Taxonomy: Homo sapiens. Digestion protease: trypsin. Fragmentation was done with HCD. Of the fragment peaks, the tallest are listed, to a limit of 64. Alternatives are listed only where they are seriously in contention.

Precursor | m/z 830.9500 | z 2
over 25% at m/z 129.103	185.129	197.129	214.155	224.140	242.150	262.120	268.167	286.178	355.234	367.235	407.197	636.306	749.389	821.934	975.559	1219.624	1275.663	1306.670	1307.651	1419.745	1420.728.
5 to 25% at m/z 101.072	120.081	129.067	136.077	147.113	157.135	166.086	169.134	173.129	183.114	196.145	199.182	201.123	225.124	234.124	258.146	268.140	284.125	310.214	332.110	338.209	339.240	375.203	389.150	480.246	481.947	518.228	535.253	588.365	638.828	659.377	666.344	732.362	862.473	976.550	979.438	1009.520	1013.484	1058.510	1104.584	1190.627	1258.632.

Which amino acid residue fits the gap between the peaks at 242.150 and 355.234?
gap=113.084; residue=leucine or isoleucine (L/I); residue mass=113.084

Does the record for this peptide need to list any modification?
Yes, the peptide has deamidation on N5.

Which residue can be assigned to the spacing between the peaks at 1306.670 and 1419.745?
With a residue mass of 113.084, leucine or isoleucine (L/I) matches the gap of 113.075.

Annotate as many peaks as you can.
147.113 -> y1; 407.197 -> y3; 535.253 -> y4; 636.306 -> y5; 749.389 -> y6; 862.473 -> y7; 975.559 -> y8; 1104.584 -> y9; 1219.624 -> y10; 1306.670 -> y11; 1419.745 -> y12; 242.150 -> b2; 355.234 -> b3; 129.103 -> y1-18; 258.146 -> y2-18; 518.228 -> y4-17; 732.362 -> y6-17; 224.140 -> b2-18; 225.124 -> b2-17; 338.209 -> b3-17; 101.072 -> a1; 214.155 -> a2; 821.934 -> p-18(2+); 173.129 -> int(LS-28); 183.114 -> int(LS-18); 201.123 -> int(LS); 332.110 -> int(SN(deam)E); 389.150 -> int(QME)

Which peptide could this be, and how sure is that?
* QLLSN(deam)ELLLTQMEK, 0.99

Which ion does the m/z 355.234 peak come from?
m/z 355.234: b3, the first 3 residues (QLL), charge 1+.

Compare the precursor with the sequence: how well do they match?
The calculated m/z is 830.9449, so the error is +6.1 ppm.